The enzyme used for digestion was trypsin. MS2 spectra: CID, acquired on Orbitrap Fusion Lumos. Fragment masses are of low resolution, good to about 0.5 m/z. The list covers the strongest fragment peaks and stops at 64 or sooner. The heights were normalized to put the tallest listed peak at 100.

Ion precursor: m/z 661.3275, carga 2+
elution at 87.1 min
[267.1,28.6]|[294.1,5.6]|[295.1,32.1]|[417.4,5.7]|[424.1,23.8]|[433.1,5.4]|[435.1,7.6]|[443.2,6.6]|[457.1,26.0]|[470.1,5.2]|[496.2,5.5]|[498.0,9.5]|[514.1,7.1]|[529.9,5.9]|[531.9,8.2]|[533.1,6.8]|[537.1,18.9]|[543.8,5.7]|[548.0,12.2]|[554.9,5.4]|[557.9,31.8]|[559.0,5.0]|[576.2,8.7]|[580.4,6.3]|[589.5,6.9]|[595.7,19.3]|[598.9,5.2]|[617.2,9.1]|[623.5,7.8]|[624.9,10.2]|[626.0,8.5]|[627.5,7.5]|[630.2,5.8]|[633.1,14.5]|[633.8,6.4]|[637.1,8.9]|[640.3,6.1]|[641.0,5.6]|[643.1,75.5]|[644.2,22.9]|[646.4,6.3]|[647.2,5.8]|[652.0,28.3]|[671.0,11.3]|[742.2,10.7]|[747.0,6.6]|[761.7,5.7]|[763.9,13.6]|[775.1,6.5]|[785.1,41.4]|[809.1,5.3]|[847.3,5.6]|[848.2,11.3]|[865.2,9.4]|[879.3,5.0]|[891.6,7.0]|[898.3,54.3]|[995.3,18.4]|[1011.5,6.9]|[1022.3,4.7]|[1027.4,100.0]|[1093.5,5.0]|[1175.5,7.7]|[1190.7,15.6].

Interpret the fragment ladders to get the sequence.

Since the precursor at m/z 661.3275 has charge 2+, its neutral mass is 1320.640 Da.

Reading from the C-terminal end, the y series starts at water plus a proton (19.018):
y2 294.1: +275.1 = a gap that fits F + K/Q, or K/Q + M(+15.99) (order open)
y3 457.1: +163.0 = Y
y4 557.9: +100.8 = T
y5 671.0: +113.1 = L/I
y6 785.1: +114.1 = N
y7 898.3: +113.2 = L/I
y8 1027.4: +129.1 = E
y9 1190.7: +163.3 = Y
MH+ exceeds the last y ion by 130.9, corresponding to M

b ladder (N-terminus first), start = proton (1.007):
b2 295.1: +294.1 = a gap that fits F + F, or F + M(+15.99), or M + Y, or M(+15.99) + M(+15.99) (order open)
b3 424.1: +129.0 = E
b4 537.1: +113.0 = L/I
b 865.2: +328.1 = an unresolved gap
b 1175.5: +310.3 = a gap that fits F + Y, or M(+15.99) + Y (order open)
Remaining mass between the last b ion and MH+ - H2O: 128.1 = K/Q

b 1175.5 plus y 294.1 differs from the neutral mass plus two protons by 146.9 = F

Result: MYELNLTYFK, 1320.642 Da (calculated). The steps do not tell L from I or K from Q, so the letters chosen there are not shown by the ladders.

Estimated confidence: 99%
Labelled peaks: 294.1 y2 +FK, 457.1 y3 +Y, 557.9 y4 +T, 671.0 y5 +L, 785.1 y6 +N, 898.3 y7 +L, 1027.4 y8 +E, 514.1 y8^2, 1190.7 y9 +Y, 595.7 y9^2, 295.1 b2 +MY, 424.1 b3 +E, 537.1 b4 +L, 865.2 b7 +NLT, 1175.5 b9 +YF, 633.1 b5-H2O, 847.3 b7-H2O, 848.2 b7-NH3, 267.1 a2, 652.0 parent-H2O^2, 559.0 y4 isotope